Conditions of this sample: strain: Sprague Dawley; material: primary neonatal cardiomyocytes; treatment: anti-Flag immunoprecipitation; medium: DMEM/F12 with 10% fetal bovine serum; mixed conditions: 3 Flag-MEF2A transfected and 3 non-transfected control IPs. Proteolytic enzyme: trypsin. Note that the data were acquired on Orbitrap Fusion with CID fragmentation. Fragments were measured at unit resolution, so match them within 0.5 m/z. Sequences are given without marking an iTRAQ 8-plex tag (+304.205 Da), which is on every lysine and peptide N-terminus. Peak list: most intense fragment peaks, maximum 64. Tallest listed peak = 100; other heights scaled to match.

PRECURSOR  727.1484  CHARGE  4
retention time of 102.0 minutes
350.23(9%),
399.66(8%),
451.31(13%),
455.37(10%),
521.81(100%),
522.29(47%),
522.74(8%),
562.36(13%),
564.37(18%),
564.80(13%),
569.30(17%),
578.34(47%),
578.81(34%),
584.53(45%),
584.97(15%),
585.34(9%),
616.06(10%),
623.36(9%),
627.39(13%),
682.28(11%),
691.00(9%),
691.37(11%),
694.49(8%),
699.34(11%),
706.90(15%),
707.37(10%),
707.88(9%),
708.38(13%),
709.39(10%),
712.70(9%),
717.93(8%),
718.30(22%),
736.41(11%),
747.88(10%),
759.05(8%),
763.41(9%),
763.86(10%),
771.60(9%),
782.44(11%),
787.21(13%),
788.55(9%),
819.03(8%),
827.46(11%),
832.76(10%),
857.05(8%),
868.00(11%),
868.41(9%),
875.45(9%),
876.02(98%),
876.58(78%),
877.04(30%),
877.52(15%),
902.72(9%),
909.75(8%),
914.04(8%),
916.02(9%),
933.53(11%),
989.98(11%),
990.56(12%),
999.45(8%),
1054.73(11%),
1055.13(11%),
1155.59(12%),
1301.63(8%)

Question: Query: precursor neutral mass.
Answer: Neutral mass = 4 × (m/z − 1.00728) = 2904.564 Da.

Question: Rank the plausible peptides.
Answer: {"AADHVEDLPGALSTLSDLHAHK": "secure, 98%"}

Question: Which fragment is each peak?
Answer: b7^2 (521.81), y14^2 (876.02), b8^2 (578.34), y14^3 (584.53), y10^2 (706.90), y1 (451.31), b3 (562.36), b8 (1155.59), y17^2 (1054.73), y13^2 (827.46), b4 (699.34), y16^2 or b17-H2O^2 (989.98), y11^2 (763.86), b12^2 (747.88), y5^2 or b6-H2O^2 (455.37), b4^2 (350.23), b11^2 (691.00), b17^2 (999.45), b5^2 (399.66), y5 (909.75)